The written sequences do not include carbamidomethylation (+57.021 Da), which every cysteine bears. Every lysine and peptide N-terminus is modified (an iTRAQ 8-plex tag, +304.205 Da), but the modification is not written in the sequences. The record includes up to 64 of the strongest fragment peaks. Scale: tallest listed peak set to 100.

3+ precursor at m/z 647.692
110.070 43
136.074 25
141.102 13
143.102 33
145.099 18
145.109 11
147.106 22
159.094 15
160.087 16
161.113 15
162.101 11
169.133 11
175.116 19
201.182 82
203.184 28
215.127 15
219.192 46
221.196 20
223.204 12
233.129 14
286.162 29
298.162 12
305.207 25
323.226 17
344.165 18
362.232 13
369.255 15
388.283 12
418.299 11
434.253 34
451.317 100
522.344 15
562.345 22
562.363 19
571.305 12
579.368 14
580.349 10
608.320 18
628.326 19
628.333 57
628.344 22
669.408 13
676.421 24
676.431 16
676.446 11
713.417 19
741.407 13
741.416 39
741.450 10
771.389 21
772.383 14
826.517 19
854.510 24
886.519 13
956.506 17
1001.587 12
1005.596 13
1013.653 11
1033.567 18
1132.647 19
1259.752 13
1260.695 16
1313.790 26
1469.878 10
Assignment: EHGLIFMEASAK (very strong, 99%)
Mods: only the fixed ones
Matched intensity: 27%
Protein: Ras-related protein RABB1c (Ahy_A04g021041, A0A445DJI2)
Species: Arachis hypogaea
Measured neutral mass: 1940.054 Da
Ion assignments:
Imm-H 110.070
b2^2+ 286.162
b1 434.253
y1 451.317
b2 571.305
b3 628.333
a4 713.417
b4 741.416
b5 854.510
b6 1001.587

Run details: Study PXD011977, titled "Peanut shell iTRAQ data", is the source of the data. organism=Arachis hypogaea. Sample details: run type: fraction series; material: shell; extract: high-pH reversed-phase peptide fraction; itraq channels: mixed treatment conditions. The peptides come from proteins digested with trypsin. Recorded on TripleTOF 5600.